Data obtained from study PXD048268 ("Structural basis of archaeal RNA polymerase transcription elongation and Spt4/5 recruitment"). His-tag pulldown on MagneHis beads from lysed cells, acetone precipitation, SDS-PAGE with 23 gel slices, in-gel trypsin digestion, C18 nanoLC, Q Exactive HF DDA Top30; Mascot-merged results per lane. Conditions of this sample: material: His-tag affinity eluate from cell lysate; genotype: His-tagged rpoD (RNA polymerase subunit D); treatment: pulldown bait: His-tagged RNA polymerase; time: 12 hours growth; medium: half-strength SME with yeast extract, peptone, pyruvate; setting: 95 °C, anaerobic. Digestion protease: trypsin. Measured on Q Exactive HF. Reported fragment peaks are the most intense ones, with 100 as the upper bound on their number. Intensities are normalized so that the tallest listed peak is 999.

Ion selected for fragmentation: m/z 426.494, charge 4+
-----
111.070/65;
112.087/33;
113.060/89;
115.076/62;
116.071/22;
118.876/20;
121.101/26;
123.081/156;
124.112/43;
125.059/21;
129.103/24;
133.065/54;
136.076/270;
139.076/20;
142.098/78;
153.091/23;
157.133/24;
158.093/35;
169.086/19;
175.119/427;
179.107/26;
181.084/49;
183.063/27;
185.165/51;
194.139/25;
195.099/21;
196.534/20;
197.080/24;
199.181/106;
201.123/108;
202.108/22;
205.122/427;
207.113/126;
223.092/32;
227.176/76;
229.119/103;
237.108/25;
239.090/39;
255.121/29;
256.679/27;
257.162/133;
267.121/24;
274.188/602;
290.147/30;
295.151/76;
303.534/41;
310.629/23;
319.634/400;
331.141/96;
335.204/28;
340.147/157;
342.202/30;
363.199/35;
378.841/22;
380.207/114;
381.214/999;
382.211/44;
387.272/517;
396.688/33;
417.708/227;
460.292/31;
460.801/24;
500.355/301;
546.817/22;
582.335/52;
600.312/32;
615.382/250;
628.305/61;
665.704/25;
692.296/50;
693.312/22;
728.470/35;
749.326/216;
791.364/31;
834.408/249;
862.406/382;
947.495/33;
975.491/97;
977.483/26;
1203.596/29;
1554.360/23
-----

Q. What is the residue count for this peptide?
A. 15 residues long.

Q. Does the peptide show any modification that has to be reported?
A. No reportable modification.

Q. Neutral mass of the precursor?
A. Mass (neutral) 1701.947 Da, computed as (m/z − 1.00728) × 4.

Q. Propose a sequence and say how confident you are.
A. AYGREDGIILDLIVR
How sure: 0.99

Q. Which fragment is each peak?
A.
* 175.119 = y(1)
* 274.188 = y(2)
* 387.272 = y(3)
* 194.139 = y(3)^2
* 500.355 = y(4)
* 615.382 = y(5)
* 728.470 = y(6)
* 692.296 = b(6)
* 749.326 = b(7)
* 862.406 = b(8)
* 975.491 = b(9)
* 1203.596 = b(11)
* 158.093 = y(1)-NH3
* 257.162 = y(2)-NH3
* 207.113 = a(2)
* 834.408 = a(8)
* 947.495 = a(9)
* 199.181 = internal-II-CO
* 201.123 = internal-LD-CO
* 227.176 = internal-II
* 229.119 = internal-LD
* 342.202 = internal-ILD
* 112.087 = imm(R-NH3)
* 136.076 = imm(Y)

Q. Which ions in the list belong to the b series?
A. b6, b7, b8, b9 and b11.

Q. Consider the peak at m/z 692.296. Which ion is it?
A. The ion observed at m/z 692.296 is b(6). It represents the first 6 residues (AYGRED), charge 1+.

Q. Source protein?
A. DNA-directed RNA polymerase subunit Rpo1N (rpoA1, A0A5C0XPL7), residues 626 to 640 (not unique: other genes encoding it, 1).

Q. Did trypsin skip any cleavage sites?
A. Yes, 1; the enzyme did not cut after R4.